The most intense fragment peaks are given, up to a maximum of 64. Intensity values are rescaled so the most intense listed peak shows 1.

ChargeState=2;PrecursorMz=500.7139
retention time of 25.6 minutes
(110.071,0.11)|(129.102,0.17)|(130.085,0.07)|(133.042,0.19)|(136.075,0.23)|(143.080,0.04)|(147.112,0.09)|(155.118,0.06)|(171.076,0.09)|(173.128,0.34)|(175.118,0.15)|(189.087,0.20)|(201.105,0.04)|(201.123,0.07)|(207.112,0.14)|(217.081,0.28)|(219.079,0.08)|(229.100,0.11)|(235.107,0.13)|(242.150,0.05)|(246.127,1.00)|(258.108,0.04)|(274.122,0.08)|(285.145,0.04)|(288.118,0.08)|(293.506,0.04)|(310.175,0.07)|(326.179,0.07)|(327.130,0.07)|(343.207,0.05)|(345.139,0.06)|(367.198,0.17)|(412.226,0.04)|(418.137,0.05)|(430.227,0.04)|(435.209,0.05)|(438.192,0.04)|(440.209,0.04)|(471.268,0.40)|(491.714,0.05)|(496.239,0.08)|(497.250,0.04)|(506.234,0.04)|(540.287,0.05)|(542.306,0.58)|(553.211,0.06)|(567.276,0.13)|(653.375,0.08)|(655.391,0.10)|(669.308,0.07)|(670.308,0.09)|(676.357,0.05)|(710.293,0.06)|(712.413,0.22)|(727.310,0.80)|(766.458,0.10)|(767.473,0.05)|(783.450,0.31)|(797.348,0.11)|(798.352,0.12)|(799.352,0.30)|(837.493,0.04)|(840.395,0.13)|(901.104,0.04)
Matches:
1) C(cam)IC(cam)AEGYK | very high
Share of listed intensity explained: 38%
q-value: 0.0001
Protein: Protein disulfide isomerase CRELD1 (CRELD1, Q96HD1)
Protein's organism: Homo sapiens
Precursor neutral mass: 999.413 Da
Order not shown by the fragments: none
Matched peaks: 246.13 = a2, 727.31 = y6, 136.08 = immonium Y, 133.04 = a1, 367.20 = y3, 129.10 = y1-H2O, 840.40 = y7, 567.28 = y5, 147.11 = y1, 496.24 = y4, 274.12 = b2, 130.09 = y1-NH3, 310.18 = y2, 491.71 = p-H2O²⁺, 418.14 = internal-C(cam)AEG, 258.11 = internal-AEG

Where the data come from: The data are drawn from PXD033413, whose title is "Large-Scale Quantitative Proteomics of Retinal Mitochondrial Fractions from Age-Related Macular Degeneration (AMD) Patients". Species of origin: Homo sapiens. Sample conditions: material: retinal pigment epithelium, organelle-enriched fraction; clinical group: no AMD (Minnesota Grading System stage 1). The peptides come from proteins digested with trypsin. The instrument was Orbitrap Fusion Lumos.